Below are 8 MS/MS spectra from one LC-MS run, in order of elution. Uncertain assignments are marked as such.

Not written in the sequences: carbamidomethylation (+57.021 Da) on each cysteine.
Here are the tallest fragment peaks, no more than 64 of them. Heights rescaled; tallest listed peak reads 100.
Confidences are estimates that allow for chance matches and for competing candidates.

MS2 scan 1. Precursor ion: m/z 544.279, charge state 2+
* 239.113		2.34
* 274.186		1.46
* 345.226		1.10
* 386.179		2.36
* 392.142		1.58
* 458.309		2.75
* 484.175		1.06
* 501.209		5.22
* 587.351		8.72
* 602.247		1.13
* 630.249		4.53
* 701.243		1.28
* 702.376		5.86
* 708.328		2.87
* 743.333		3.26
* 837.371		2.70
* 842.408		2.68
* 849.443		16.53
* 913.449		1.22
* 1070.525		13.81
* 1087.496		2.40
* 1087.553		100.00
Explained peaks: nothing assigned
Possible peptides: unidentified

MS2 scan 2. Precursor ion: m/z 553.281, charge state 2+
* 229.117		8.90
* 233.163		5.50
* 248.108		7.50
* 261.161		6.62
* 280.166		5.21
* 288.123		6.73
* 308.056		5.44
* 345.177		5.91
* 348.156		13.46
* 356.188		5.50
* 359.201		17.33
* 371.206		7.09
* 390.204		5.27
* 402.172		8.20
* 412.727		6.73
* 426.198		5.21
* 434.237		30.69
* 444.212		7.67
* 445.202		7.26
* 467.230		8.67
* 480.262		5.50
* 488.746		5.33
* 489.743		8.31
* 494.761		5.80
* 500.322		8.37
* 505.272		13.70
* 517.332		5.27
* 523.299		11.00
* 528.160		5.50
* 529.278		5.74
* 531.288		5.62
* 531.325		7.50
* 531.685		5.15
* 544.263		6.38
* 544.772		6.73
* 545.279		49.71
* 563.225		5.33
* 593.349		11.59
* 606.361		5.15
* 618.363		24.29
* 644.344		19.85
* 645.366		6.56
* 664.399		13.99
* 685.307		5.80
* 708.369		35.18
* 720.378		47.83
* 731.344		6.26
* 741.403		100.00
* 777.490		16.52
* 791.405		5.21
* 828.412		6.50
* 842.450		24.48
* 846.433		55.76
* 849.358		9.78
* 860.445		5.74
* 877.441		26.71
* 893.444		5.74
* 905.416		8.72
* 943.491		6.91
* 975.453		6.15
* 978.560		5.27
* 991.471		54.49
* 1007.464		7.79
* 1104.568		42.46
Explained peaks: 434.237 [y3 +WTK]; 505.272 [y4 +A]; 618.363 [y5 +L]; 877.441 [y8 +SGD]; 229.117 [b2 +ID]; 975.453 [y9-17]; 544.772 [p-17(2+)]
Possible peptides: {"IDSGDLAWTK": "65%"}

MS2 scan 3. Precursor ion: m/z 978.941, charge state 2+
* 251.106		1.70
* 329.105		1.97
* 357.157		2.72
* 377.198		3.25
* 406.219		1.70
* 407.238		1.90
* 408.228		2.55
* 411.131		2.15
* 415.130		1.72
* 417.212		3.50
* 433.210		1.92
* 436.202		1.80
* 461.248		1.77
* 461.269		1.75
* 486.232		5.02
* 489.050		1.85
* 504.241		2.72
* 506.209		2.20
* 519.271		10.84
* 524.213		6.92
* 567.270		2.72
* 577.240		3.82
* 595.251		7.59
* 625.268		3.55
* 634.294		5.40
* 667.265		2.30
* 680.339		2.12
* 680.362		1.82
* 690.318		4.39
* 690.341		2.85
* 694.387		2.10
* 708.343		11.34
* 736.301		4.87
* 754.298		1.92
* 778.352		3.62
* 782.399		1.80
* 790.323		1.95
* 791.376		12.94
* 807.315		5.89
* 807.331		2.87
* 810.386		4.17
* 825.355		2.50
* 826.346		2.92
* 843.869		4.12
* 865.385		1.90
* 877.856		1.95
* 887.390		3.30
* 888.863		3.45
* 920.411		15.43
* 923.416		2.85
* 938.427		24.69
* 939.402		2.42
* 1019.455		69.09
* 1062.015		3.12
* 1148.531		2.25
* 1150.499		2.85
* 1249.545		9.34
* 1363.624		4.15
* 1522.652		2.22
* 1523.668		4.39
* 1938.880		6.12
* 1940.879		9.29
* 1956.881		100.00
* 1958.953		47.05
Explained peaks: 377.198 [y3 +AMR]; 519.271 [y5 +AA]; 634.294 [y6 +D]; 778.352 [y8 +GS]; 865.385 [y9 +S]; 1019.455 [y11 +PG]; 1249.545 [y13 +TE]; 625.268 [y13(2+)]; 1522.652 [y15 +CL]; 595.251 [b5]; 708.343 [b6 +L]; 938.427 [b8 +TE]; 417.212 [b4-18]; 577.240 [b5-18]; 690.318 [b6-18]; 791.376 [b7-18]; 920.411 [b8-18]; 680.339 [a6]; 1956.881 [p]; 411.131 [internal SYC]; 524.213 [internal SYCL]
Possible peptides: {"IASYCLTEPGSGSDAAAMR": "99%"}
Modifications: only the fixed ones; Species: Caulobacter vibrioides; Peptide ends: one end was not made by the enzyme

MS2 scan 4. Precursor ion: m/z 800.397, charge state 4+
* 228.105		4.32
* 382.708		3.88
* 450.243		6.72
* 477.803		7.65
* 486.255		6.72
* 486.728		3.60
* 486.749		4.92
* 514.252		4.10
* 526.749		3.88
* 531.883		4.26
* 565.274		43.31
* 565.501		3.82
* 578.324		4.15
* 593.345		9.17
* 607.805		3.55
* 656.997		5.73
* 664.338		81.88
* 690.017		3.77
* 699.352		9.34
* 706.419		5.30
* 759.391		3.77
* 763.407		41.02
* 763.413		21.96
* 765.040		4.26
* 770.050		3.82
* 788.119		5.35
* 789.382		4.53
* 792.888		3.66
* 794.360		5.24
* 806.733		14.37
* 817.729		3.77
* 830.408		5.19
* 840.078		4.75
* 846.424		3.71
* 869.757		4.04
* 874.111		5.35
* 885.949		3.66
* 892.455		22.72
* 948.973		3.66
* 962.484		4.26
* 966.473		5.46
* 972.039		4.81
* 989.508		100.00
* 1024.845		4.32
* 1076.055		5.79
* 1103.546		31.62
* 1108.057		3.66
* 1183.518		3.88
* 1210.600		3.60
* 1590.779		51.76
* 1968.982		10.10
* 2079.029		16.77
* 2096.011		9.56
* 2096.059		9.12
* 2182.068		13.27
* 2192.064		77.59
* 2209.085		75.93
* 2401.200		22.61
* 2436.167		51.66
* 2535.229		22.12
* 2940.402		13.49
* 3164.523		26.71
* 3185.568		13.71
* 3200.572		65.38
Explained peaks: 450.243 [y4]; 565.274 [y5 +D]; 664.338 [y6 +V]; 763.407 [y7 +V]; 892.455 [y8 +E]; 989.508 [y9 +P]; 1103.546 [y10 +N]; 593.345 [b5]; 706.419 [b6 +L]; 699.352 [b12(2+)]; 948.973 [b16(2+)]; 2096.011 [b18 +AQ]; 2436.167 [b21 +NPE]; 2535.229 [b22 +V]; 486.255 [y9-18(2+)]; 486.749 [y9-17(2+)]; 607.805 [y11-17(2+)]; 2940.402 [y26-17]; 2079.029 [b18-17]; 2192.064 [b19-18]
Possible peptides: {"QLTHLLIYNN(deam)GEHPHQAQNPEVVDFAGR": "70%", "QLTHLLIYN(deam)NGEHPHQAQNPEVVDFAGR": "15%"}
Positional isomers that this scan does not fully resolve.
Species: Caulobacter vibrioides

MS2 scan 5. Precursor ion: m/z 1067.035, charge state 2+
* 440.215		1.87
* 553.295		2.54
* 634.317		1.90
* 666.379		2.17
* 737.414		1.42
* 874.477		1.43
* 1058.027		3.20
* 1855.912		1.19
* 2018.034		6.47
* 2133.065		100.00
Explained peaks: 634.317 [y6]; 2018.034 [y19]; 440.215 [b4]; 553.295 [b5 +L]; 666.379 [b6 +I]; 737.414 [b7 +A]; 874.477 [b8 +H]; 1855.912 [b18]; 1058.027 [p-18(2+)]; 2133.065 [p]
Possible peptides: {"DPQVLIAHPDQGIN(deam)GIADMK": "75%", "DPQVLIAHPDQ(deam)GINGIADMK": "5%"}
Positional isomers that this scan does not fully resolve.
Species: Caulobacter vibrioides

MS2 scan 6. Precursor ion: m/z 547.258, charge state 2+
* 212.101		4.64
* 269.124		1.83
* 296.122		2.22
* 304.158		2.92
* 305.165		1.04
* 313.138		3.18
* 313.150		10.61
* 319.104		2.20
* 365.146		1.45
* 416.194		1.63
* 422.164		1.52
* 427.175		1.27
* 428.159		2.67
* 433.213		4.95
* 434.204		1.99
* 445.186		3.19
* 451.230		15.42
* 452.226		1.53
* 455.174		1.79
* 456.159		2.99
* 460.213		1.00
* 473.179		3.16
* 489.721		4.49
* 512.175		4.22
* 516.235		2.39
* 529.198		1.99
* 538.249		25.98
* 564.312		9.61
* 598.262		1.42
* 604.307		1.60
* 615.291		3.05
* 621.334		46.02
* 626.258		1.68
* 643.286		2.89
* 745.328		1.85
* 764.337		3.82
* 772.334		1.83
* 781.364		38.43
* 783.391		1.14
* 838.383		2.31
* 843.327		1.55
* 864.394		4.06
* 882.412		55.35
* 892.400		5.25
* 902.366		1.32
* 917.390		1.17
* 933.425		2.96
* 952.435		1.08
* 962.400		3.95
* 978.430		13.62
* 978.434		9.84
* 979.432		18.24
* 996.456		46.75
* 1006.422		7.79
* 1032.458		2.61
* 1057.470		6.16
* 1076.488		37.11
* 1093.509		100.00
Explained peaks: 304.158 [y2 +ER]; 451.230 [y3 +F]; 564.312 [y4 +L]; 621.334 [y5 +G]; 781.364 [y6 +C]; 882.412 [y7 +T]; 996.456 [y8 +N]; 212.101 [b2 +PN]; 313.150 [b3 +T]; 473.179 [b4 +C]; 643.286 [b6 +GL]; 434.204 [y3-17]; 604.307 [y5-17]; 764.337 [y6-17]; 864.394 [y7-18]; 979.432 [y8-17]; 489.721 [y8-18(2+)]; 296.122 [b3-17]; 455.174 [b4-18]; 456.159 [b4-17]; 626.258 [b6-17]; 902.366 [b8-17]; 445.186 [a4]; 615.291 [a6]; 538.249 [p-18(2+)]; 1093.509 [p]; 319.104 [internal TCG]
Possible peptides: {"PNTCGLFER": "99%"}
Modifications: only the fixed ones; Species: Caulobacter vibrioides; Peptide ends: one end was not made by the enzyme

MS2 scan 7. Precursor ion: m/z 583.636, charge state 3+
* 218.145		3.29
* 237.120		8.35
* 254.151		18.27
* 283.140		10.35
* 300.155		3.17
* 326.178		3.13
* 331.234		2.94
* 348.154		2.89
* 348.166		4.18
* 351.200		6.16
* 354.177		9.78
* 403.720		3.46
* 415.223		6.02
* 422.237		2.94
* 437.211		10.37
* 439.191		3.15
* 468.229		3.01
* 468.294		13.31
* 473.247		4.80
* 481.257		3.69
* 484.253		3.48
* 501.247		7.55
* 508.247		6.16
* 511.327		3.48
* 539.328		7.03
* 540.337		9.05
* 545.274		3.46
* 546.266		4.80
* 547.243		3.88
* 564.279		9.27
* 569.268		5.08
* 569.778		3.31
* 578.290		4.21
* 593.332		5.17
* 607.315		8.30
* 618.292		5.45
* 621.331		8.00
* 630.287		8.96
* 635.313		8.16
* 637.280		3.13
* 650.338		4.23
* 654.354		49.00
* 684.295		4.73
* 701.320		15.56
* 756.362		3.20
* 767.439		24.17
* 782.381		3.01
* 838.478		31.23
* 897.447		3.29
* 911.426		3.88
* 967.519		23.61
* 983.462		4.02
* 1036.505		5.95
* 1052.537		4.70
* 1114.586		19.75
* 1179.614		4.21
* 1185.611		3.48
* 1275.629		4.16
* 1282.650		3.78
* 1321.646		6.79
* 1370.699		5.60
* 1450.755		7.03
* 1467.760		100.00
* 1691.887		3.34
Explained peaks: 331.234 [y3 +IAK]; 468.294 [y4 +H]; 539.328 [y5 +A]; 654.354 [y6 +D]; 767.439 [y7 +L]; 838.478 [y8 +A]; 967.519 [y9 +E]; 1114.586 [y10 +F]; 1185.611 [y11 +A]; 650.338 [y12(2+) +N]; 1370.699 [y13 +A]; 1467.760 [y14 +P]; 1691.887 [y16 +E(-h2o)L]; 564.279 [b6]; 635.313 [b7 +A]; 782.381 [b8 +F]; 911.426 [b9 +E]; 1282.650 [y12-17]; 546.266 [b6-18]; 547.243 [b6-17]; 618.292 [b7-17]; 701.320 [b14-17(2+)]; 254.151 [a3]; 607.315 [a7]; 283.140 [internal PAN]; 300.155 [internal ALD]; 348.154 [internal AFE]; 354.177 [internal PANA]; 437.211 [internal LDAH]; 501.247 [internal PANAF]; 630.287 [internal PANAFE]
Possible peptides: {"GE(-h2o)LPANAFEALDAHIAK": "80%"}

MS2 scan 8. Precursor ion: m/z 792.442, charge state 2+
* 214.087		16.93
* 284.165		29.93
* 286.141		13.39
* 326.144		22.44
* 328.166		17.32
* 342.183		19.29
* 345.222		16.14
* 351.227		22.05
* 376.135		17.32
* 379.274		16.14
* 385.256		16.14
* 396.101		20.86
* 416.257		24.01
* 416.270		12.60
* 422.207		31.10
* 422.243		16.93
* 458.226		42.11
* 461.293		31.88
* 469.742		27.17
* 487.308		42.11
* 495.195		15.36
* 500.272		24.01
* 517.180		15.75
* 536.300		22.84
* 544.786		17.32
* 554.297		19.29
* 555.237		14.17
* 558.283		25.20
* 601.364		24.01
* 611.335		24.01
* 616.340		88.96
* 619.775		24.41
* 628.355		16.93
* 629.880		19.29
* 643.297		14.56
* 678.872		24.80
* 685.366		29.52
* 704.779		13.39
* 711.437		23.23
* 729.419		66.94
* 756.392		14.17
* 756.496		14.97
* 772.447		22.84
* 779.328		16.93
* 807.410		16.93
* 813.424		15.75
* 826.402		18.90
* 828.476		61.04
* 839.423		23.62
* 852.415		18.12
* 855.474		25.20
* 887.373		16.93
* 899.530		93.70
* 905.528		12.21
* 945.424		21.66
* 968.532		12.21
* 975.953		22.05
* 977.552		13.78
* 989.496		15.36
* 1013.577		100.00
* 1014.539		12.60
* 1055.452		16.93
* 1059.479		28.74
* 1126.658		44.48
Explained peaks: 345.222 [y3 +GLR]; 416.257 [y4 +A]; 487.308 [y5 +A]; 616.340 [y6 +E]; 729.419 [y7 +I]; 899.530 [y9 +AV]; 1013.577 [y10 +N]; 1126.658 [y11 +I]; 458.226 [b5]; 756.392 [b8 +INA]; 855.474 [b9 +V]; 968.532 [b10 +I]
Possible peptides: {"N(deam)LTGAINAVIEAAGLR": "95%"}
Modifications: deamidation on N1; Species: Caulobacter vibrioides

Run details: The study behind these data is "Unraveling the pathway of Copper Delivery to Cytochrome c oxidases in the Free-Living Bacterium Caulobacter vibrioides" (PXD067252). Sample origin: Caulobacter vibrioides NA1000. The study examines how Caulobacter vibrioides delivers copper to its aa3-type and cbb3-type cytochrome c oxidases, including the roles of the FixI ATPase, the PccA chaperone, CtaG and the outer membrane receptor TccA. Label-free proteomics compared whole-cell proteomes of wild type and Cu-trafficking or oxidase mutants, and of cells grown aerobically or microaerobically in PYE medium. Sample conditions: strain: NA1000; material: whole cells. Peptides were produced with trypsin as the protease. The instrument in this experiment was timsTOF Pro.